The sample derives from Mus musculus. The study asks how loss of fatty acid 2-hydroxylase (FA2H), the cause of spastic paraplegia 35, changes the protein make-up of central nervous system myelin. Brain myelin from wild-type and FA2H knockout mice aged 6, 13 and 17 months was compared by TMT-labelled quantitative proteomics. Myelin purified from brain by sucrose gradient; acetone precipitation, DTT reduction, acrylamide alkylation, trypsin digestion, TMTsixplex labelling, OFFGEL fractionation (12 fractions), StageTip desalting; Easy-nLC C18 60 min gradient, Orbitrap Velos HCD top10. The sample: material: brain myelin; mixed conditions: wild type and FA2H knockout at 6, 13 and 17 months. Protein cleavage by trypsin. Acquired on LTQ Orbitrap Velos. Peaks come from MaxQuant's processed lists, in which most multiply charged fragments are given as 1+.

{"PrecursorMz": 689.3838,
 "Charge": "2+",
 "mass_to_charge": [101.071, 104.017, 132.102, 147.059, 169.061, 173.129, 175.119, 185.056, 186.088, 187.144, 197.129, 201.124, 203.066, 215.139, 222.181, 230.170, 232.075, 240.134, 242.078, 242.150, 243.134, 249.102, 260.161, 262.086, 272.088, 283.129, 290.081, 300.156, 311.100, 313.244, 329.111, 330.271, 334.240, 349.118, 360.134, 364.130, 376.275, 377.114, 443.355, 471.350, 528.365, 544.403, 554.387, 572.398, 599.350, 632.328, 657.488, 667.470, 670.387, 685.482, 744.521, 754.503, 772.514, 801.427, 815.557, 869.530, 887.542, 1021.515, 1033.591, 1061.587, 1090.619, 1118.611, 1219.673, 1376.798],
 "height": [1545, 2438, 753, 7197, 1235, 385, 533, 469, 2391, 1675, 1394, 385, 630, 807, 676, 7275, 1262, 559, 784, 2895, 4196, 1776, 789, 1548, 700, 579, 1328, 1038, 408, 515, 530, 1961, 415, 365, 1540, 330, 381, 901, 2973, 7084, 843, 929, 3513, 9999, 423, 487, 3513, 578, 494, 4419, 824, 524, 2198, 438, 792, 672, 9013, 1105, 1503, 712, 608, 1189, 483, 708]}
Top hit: K(tmt)ITISDC(pam)GQL, 0.98
Modified residues: a TMT 6/10/11-plex tag on K1 and propionamide on C7
Error: -0.4 ppm
Matched intensity: 77%
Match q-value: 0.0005
From protein: Peptidyl-prolyl cis-trans isomerase A (Ppia, P17742)
Location: 155-164
Protein's organism: Mus musculus
Residues the ladder does not order: K1-I2
Annotated peaks:
| m/z | ion |
|---|---|
| 101.071 | imm. Q |
| 132.102 | y1 |
| 173.129 | IS-CO internal |
| 185.056 | SD-H2O internal |
| 186.088 | GQ internal |
| 187.144 | IT-CO internal |
| 197.129 | IT-H2O internal |
| 201.124 | IS internal |
| 203.066 | SD internal |
| 215.139 | IT internal |
| 230.170 | cleaved tag |
| 232.075 | C(pam)G internal |
| 242.150 | y2-H2O |
| 243.134 | y2-NH3 |
| 260.161 | y2 |
| 262.086 | DC(pam)-CO internal |
| 290.081 | DC(pam) internal |
| 300.156 | y3-NH3 |
| 330.271 | a1 |
| 360.134 | C(pam)GQ internal |
| 377.114 | SDC(pam) internal |
| 443.355 | a2 |
| 471.350 | b2 |
| 544.403 | a3 |
| 554.387 | b3-H2O |
| 572.398 | b3 |
| 657.488 | a4 |
| 667.470 | b4-H2O |
| 685.482 | b4 |
| 744.521 | a5 |
| 754.503 | b5-H2O |
| 772.514 | b5 |
| 869.530 | b6-H2O |
| 887.542 | b6 |
| 1033.591 | a7 |
| 1061.587 | b7 |
| 1090.619 | a8 |
| 1118.611 | b8 |